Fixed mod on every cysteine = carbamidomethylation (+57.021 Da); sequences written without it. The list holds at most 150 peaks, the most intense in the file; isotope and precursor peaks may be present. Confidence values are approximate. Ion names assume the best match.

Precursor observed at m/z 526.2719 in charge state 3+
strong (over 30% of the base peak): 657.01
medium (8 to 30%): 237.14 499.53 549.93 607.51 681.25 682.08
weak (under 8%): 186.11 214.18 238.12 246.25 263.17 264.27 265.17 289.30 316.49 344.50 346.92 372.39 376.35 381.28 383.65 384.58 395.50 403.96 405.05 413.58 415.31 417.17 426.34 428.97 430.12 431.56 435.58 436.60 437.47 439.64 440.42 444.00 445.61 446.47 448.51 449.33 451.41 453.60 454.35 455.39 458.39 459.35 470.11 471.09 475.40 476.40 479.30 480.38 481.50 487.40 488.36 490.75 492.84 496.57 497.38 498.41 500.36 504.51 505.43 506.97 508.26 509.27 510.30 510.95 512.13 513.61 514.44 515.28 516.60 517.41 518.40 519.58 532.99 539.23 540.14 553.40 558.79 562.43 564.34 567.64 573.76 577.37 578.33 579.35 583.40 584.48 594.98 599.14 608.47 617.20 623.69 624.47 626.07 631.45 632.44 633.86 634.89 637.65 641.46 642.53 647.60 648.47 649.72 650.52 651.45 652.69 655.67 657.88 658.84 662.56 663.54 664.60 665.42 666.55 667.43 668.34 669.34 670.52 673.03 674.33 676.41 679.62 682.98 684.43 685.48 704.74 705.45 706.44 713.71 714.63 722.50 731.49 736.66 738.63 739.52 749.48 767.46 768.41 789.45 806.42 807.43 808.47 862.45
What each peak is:
a2	237.14
b2	265.17
y10++	549.93
y11++	607.51
y12++	657.01
y13++	738.63
Suggested sequence: TYVDVHPDLVGSFK
Estimated confidence: fairly confident
Elemental formula: C73H109N17O22
Monoisotopic mass: 1575.7933 Da
Error: +0.4 ppm
Cleavages seen: 4 of 13
Protein: Plexin-A4 (CGI_10023384, K1Q3X2)
Taxon: Magallana gigas
Stretches of unproven order: V5-K14

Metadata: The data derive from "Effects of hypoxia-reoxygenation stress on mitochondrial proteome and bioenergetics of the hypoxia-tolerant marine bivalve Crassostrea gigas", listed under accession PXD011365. The sample was sourced from Magallana gigas. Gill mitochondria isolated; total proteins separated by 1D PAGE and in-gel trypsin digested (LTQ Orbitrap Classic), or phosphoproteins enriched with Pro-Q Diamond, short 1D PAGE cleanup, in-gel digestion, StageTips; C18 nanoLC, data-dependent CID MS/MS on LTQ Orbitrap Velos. Sample conditions: material: gill mitochondria; extract: phosphoprotein-enriched mitochondrial proteins. The sample was digested using trypsin. Fragment m/z values are accurate only to about 0.5.